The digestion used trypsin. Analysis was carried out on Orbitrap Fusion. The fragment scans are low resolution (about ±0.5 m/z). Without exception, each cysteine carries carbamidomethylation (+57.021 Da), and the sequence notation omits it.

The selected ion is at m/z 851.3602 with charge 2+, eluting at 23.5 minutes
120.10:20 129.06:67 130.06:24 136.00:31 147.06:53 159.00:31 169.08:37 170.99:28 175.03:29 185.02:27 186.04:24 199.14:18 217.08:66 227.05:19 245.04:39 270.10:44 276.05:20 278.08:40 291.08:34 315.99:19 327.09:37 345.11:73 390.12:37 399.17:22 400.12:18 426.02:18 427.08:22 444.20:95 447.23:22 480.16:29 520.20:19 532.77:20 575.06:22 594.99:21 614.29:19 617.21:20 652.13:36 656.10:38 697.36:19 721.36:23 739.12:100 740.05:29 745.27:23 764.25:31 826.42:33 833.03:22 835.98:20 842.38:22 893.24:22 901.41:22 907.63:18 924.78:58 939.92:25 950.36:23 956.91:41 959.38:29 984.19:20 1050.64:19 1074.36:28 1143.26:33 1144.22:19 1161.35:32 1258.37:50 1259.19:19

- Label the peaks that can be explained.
  y1-H2O (129.06) | y1 (147.06) | b2 (175.03) | b3-H2O (270.10) | y2 (278.08) | b4-H2O (327.09) | b4 (345.11) | b5 (444.20) | y4 (480.16) | y6 (652.13) | y7 (739.12) | y7 13C (740.05) | y14(2+) (764.25) | precursor-H2O(2+) (842.38) | y10 (1143.26) | y10 13C (1144.22) | y11 (1258.37) | y11 13C (1259.19)

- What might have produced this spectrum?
  SSLGVDCMLSGDSDMK
How sure: firm

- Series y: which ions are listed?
  y1, y2, y4, y6, y7, y10, y11 and y14.

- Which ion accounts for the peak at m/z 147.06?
  The ion observed at m/z 147.06 is y1. It represents the last residue (K), charge 1+.

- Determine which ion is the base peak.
  Peak m/z 739.12 -> y7: the last 7 residues (SGDSDMK), charge 1+.

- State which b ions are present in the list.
  b2, b4 and b5.